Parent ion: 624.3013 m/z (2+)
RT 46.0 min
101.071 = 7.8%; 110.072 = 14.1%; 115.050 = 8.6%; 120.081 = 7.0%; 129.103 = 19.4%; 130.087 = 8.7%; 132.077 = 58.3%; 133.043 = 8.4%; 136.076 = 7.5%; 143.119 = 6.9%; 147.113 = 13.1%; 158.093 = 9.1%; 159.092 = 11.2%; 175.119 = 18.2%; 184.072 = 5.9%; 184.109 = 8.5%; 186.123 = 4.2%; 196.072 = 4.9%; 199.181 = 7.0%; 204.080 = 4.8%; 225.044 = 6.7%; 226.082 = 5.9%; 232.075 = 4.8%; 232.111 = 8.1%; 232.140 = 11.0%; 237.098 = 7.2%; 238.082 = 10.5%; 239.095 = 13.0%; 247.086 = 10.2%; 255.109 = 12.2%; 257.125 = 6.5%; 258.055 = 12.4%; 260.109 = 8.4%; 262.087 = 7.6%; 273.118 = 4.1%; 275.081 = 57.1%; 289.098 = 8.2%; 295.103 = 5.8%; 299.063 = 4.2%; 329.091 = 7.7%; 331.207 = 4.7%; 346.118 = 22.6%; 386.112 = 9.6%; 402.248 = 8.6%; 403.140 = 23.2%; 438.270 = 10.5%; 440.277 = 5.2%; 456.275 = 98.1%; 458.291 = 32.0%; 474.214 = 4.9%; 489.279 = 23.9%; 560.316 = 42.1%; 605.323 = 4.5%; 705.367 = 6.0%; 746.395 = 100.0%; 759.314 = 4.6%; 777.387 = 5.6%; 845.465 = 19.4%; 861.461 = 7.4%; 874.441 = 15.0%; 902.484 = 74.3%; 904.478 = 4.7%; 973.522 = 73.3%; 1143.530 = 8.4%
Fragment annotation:
133.043	imm(C(cam))
158.093	y1-NH3
159.092	imm(W)
175.119	y1
204.080	int C(cam)A-CO
232.075	int C(cam)A
232.140	y2
247.086	a2
258.055	b2-NH3
275.081	b2
289.098	int C(cam)AG
329.091	b3-NH3
331.207	y3
346.118	b3
386.112	b4-NH3
402.248	y4
403.140	b4
489.279	y5
560.316	y6
746.395	y7
845.465	y8
902.484	y9
973.522	y10
Possible sequences:
  NC(cam)AGVWASAVGR | 0.99
Mods: carbamidomethylation on C2; Molecular formula: C52H82N18O16S; Monoisotopic mass: 1246.5877 Da; Cleavages seen: 10 of 11; From protein: Sarcosine dehydrogenase, mitochondrial (SARDH, Q9UL12)

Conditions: In terms of species, the sample is from Homo sapiens. Sample conditions: material: liver tissue; method: LC-MS/MS, Q Exactive HF. Fragmentation was carried out by HCD.